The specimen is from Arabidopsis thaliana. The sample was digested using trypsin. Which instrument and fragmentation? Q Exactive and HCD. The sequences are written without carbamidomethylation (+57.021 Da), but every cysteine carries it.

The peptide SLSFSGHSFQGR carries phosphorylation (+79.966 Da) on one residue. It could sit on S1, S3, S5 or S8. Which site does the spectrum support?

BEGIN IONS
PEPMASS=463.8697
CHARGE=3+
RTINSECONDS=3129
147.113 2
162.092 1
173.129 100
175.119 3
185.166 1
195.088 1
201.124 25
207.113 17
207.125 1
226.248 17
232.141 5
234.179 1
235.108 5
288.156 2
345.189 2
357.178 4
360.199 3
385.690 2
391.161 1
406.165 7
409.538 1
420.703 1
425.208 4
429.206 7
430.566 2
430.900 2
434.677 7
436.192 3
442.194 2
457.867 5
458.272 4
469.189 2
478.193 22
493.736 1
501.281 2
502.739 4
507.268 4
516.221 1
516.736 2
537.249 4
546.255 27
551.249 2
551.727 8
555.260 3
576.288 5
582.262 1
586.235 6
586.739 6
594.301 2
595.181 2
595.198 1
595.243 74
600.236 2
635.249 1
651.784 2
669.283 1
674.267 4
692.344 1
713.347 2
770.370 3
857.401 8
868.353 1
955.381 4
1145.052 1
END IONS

The modification is assigned to S8: SLSFSGHS[Phospho]FQGR. S8 accounts for y6++ at 406.165, y7++ at 434.677 and y5 at 674.267, which S5 cannot do. S8 accounts for y6++ at 406.165, y8++ at 478.193 and y9++ at 551.727, which S3 cannot do. When tested against b2 at 201.124, y8++ at 478.193 and y10++ at 595.243, the placement at S8 holds and the placement at S1 does not.

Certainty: 0.99
Peak annotations:
173.129 → a2
175.119 → y1
195.088 → internal GH
201.124 → b2
207.113 → internal SF-CO
232.141 → y2
235.108 → internal SF
288.156 → b3
357.178 → y6-H3PO4++
360.199 → y3
385.690 → y7-H3PO4++
406.165 → y6++
429.206 → y8-H3PO4++
434.677 → y7++
457.867 → parent-H2O+++
469.189 → y8-H2O++
478.193 → y8++
502.739 → y9-H3PO4++
507.268 → y4
546.255 → y10-H3PO4++
551.727 → y9++
576.288 → y5-H3PO4
586.235 → y10-H2O++
586.739 → y10-H2O++ M+1
595.243 → y10++
651.784 → y11++
674.267 → y5
713.347 → y6-H3PO4
770.370 → y7-H3PO4
857.401 → y8-H3PO4
868.353 → y7
955.381 → y8